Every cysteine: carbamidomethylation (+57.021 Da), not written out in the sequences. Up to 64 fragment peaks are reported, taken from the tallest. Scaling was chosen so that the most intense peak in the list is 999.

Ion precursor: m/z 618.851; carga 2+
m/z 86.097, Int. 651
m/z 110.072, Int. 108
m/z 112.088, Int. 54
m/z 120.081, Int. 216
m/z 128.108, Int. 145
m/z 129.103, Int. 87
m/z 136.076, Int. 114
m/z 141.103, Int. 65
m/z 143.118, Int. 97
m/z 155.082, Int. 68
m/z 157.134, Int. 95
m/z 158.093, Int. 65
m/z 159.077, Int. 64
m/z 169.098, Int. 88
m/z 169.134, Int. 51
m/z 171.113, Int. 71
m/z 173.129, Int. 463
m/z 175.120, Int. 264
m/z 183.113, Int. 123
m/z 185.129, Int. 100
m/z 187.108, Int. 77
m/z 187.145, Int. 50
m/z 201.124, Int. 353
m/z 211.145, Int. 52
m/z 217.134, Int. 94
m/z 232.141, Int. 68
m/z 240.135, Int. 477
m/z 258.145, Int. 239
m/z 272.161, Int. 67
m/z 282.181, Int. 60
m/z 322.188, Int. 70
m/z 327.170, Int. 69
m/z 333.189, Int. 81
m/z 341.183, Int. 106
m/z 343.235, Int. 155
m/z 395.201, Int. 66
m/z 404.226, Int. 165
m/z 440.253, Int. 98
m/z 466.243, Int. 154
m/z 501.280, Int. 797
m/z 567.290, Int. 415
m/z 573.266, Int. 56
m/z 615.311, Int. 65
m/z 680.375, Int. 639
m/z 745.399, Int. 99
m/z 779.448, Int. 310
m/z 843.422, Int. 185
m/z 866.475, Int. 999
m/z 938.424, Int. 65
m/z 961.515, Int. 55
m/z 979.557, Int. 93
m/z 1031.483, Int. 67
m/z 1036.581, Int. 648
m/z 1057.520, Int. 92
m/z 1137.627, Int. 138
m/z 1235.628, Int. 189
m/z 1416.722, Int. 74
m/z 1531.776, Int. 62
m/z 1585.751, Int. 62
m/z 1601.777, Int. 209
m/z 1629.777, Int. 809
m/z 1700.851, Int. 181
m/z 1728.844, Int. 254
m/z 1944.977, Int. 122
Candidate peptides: {"VTGLSVLTAYGR": "99%"}
Formula: C55H93N15O17; Theoretical neutral mass: 1235.6874 Da; Backbone bonds with an ion: 11 of 11; Taxon: Streptomyces rimosus; Precursor neutral mass: 1235.687 Da; Residues the ladder does not order: none
Fragment annotation: 175.120 y1; 232.141 y2; 395.201 y3; 466.243 y4; 567.290 y5; 680.375 y6; 779.448 y7; 866.475 y8; 979.557 y9; 1036.581 y10; 1137.627 y11; 201.124 b2; 258.145 b3; 158.093 y1-17; 183.113 b2-18; 240.135 b3-18; 440.253 b5-18; 173.129 a2; 143.118 internal GL-28; 159.077 internal TG; 169.098 internal SV-18; 171.113 internal GL; 187.108 internal SV; 272.161 internal TGL; 86.097 immonium L/I; 112.088 immonium R-17; 136.076 immonium Y

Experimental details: Organism(s): Streptomyces rimosus subsp. rimosus. Sample conditions: material: cells. The peptides result from digestion with trypsin. Measurements were performed with Q Exactive HF as the instrument. Processing: isotope clusters collapsed and converted to charge 1; other peaks left as measured.